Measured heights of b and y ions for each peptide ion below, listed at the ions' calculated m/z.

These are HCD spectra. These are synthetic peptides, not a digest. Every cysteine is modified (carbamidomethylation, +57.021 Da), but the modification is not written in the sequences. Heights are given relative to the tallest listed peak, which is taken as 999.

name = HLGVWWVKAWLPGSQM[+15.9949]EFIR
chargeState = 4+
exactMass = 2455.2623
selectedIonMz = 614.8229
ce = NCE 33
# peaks
#1 175.119 = 794 y1
#2 251.150 = 820 b2
#3 288.203 = 353 y2
#4 308.172 = 80 b3
#5 356.178 = 64 y5^2+
#6 407.240 = 372 b4
#7 435.271 = 540 y3
#8 539.303 = 447 b9^2+
#9 540.761 = 375 y9^2+
#10 564.314 = 999 y4
#11 593.319 = 853 b5
#12 597.303 = 193 y10^2+
#13 632.343 = 324 b10^2+
#14 688.885 = 310 b11^2+
#15 711.349 = 784 y5
#16 737.411 = 300 b12^2+
#17 765.922 = 66 b13^2+
#18 779.399 = 436 b6
#19 809.438 = 281 b14^2+
#20 839.408 = 167 y6
#21 878.467 = 735 b7
#22 983.461 = 188 y8
#23 1080.514 = 80 y9
//

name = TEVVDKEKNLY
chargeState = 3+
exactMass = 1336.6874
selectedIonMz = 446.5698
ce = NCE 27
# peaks
#1 182.081 = 443 y1
#2 231.098 = 738 b2
#3 295.165 = 105 y2
#4 330.166 = 101 b3
#5 397.724 = 75 y6^2+
#6 409.208 = 19 y3
#7 429.234 = 17 b4
#8 455.237 = 166 y7^2+
#9 504.772 = 425 y8^2+
#10 522.272 = 50 b9^2+
#11 537.303 = 84 y4
#12 554.306 = 999 y9^2+
#13 578.814 = 36 b10^2+
#14 618.827 = 367 y10^2+
#15 666.346 = 122 y5
#16 794.441 = 100 y6
#17 909.468 = 356 y7
#18 929.494 = 13 b8
#19 1008.536 = 119 y8
//

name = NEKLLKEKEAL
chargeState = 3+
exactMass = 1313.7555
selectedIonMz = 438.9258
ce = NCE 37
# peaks
#1 132.102 = 999 y1
#2 203.139 = 373 y2
#3 244.093 = 227 b2
#4 332.182 = 34 y3
#5 359.211 = 107 y6^2+
#6 372.188 = 109 b3
#7 415.753 = 100 y7^2+
#8 460.277 = 318 y4
#9 472.295 = 98 y8^2+
#10 485.272 = 382 b4
#11 536.342 = 629 y9^2+
#12 589.319 = 334 y5
#13 598.356 = 88 b5
#14 600.864 = 140 y10^2+
#15 717.414 = 617 y6
#16 830.498 = 328 y7
#17 943.582 = 211 y8
//

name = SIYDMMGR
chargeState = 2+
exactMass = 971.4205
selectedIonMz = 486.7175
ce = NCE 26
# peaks
#1 175.119 = 21 y1
#2 201.123 = 271 b2
#3 232.140 = 19 y2
#4 363.181 = 40 y3
#5 364.187 = 13 b3
#6 386.659 = 78 y6^2+
#7 494.221 = 149 y4
#8 609.248 = 258 y5
#9 610.254 = 15 b5
#10 772.312 = 999 y6
//

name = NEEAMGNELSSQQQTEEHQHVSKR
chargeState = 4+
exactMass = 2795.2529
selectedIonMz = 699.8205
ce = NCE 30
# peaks
#1 244.093 = 367 b2
#2 373.135 = 167 b3
#3 390.246 = 79 y3
#4 444.173 = 185 b4
#5 446.249 = 45 y7^2+
#6 489.314 = 48 y4
#7 510.770 = 37 y8^2+
#8 574.615 = 27 y14^3+
#9 575.213 = 50 b5
#10 575.292 = 46 y9^2+
#11 603.626 = 29 y15^3+
#12 625.815 = 145 y10^2+
#13 632.234 = 27 b6
#14 641.321 = 29 y16^3+
#15 689.845 = 207 y11^2+
#16 741.356 = 43 y19^3+
#17 753.874 = 266 y12^2+
#18 785.036 = 69 y20^3+
#19 808.716 = 25 y21^3+
#20 817.903 = 115 y13^2+
#21 861.419 = 426 y14^2+
#22 875.320 = 204 b8
#23 891.491 = 52 y7
#24 904.935 = 999 y15^2+
#25 961.477 = 299 y16^2+
#26 1025.999 = 79 y17^2+
#27 1083.020 = 52 y18^2+
#28 1111.531 = 152 y19^2+
#29 1177.051 = 32 y20^2+
#30 1250.624 = 23 y10
//